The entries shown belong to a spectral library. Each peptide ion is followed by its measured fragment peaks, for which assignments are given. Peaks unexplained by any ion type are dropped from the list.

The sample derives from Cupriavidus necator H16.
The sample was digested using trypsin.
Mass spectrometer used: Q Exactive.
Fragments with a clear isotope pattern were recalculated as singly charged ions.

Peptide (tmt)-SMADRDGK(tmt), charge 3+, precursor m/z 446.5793
[112.0877,52] (imm R-NH3) | [230.1712,351] (intact tag) | [317.2036,50] (b1) |
[376.2772,224] (y1) | [433.2985,172] (y2) | [448.2442,91] (b2) |
[519.2808,74] (b3) | [548.3255,111] (y3) | [634.3077,136] (b4) |
[687.3993,63] (y4-NH3) | [704.4275,160] (y4) | [905.4367,52] (b6) |
[1337.7290,1000] (precursor)
Certainty: 99%

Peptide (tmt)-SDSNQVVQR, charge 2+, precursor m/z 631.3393
[101.0720,148] (imm Q) | [112.0880,56] (imm R-NH3) | [158.0934,54] (y1-NH3) |
[175.1201,261] (y1) | [230.1717,305] (intact tag) | [286.1522,54] (y2-NH3) |
[402.2479,33] (y3) | [432.2311,85] (b2) | [473.2467,58] (y8^2+) |
[622.3334,30] (precursor-H2O^2+) | [633.3082,51] (b4) | [761.3645,197] (b5) |
[830.4496,86] (y7) | [860.4315,109] (b6) | [959.4967,42] (b7) |
[1261.6731,1000] (precursor)
Certainty: 99%

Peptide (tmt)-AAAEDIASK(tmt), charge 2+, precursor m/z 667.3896
[102.0559,96] (imm E) | [230.1714,380] (intact tag) | [273.2138,63] (a1) |
[301.2089,113] (b1) | [372.2475,48] (b2) | [376.2778,124] (y1) |
[443.2841,37] (b3) | [463.3095,47] (y2) | [534.3477,57] (y3) |
[647.4320,87] (y4) | [687.3527,147] (b5) | [762.4603,36] (y5) |
[800.4354,138] (b6) | [871.4764,62] (b7) | [1333.7780,1000] (precursor)
Certainty: 99%